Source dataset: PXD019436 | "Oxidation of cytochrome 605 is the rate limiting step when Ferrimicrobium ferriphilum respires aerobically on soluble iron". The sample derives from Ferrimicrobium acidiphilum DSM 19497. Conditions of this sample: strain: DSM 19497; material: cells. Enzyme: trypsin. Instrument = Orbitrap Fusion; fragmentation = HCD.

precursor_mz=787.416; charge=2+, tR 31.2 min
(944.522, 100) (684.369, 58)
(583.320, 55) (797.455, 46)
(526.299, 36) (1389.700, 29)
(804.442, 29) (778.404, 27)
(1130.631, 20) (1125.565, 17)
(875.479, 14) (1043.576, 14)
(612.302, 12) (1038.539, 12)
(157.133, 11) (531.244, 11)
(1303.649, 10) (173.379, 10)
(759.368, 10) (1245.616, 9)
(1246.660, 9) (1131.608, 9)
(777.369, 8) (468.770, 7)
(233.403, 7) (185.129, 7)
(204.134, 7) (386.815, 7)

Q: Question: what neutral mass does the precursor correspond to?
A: The calculation (m/z − 1.00728) × 2 returns 1572.817 Da.

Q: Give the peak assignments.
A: y2 +GK 204.134, y6 526.299, y7 +G 583.320, y8 +T 684.369, y9 +L 797.455, y10 +F 944.522, y12 +SV 1130.631, y15 +SGD 1389.700, b2 +LA 185.129, b6 531.244, b8 +VF 777.369, b7-H2O 612.302, b8-H2O 759.368, a2 157.133, parent-H2O++ 778.404

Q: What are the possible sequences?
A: {"LASGDSVFLTGPPGAGK": "99%"}